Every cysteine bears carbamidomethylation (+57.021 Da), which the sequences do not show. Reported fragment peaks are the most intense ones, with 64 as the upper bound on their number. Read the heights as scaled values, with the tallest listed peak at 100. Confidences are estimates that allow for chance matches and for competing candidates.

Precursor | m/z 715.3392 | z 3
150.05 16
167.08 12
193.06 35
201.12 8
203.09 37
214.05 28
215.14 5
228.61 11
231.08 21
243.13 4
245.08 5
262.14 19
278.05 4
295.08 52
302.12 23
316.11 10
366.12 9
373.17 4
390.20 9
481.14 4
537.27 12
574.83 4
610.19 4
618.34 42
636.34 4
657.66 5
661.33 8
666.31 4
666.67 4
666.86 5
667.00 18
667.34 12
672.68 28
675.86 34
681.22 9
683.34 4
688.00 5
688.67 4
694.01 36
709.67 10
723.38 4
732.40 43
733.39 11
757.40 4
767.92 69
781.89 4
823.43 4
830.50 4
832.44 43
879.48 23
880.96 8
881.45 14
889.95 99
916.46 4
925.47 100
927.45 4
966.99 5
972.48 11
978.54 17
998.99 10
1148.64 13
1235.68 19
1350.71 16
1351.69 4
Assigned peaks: 231.08 -> b2-CH4SO, 245.08 -> DE internal, 262.14 -> y2, 295.08 -> b2, 302.12 -> b3-CH4SO, 316.11 -> ADE internal, 366.12 -> b3, 373.17 -> y3-NH3, 390.20 -> y3, 481.14 -> b4, 537.27 -> y4, 574.83 -> y10²⁺, 610.19 -> b5, 618.34 -> y11²⁺, 636.34 -> y5, 666.86 -> y12-H2O²⁺, 667.34 -> y12-NH3²⁺, 675.86 -> y12²⁺, 681.22 -> b6, 694.01 -> p-CH4SO³⁺, 709.67 -> p-NH3³⁺, 732.40 -> y13²⁺, 767.92 -> y14²⁺, 823.43 -> y15-H2O²⁺, 832.44 -> y15²⁺, 879.48 -> y7, 889.95 -> y16²⁺, 916.46 -> y17-H2O²⁺, 925.47 -> y17²⁺, 966.99 -> y18-CH4SO²⁺, 978.54 -> y8, 998.99 -> y18²⁺, 1148.64 -> y10, 1235.68 -> y11, 1350.71 -> y12
Assignment: M(ox)M(ox)ADEALDSGLVSRVFQDK
Confidence in the match: high, 99%
Other contenders: none in contention
PTMs: oxidation on M1 and oxidation on M2
Error: +1.5 ppm
Share of listed intensity explained: 72%
Bonds covered: 15 of 18
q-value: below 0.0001
Protein's organism: Mus musculus
Precursor neutral mass: 2142.996 Da
Residues the ladder does not order: G10-L11, S13-R14, D18-K19

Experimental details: Organism: Mus musculus. The sample: material: primary hepatocytes; genotype: liver-specific Cluh knockout. The proteins were cleaved with trypsin. Instrument: Q Exactive (fragmentation by HCD).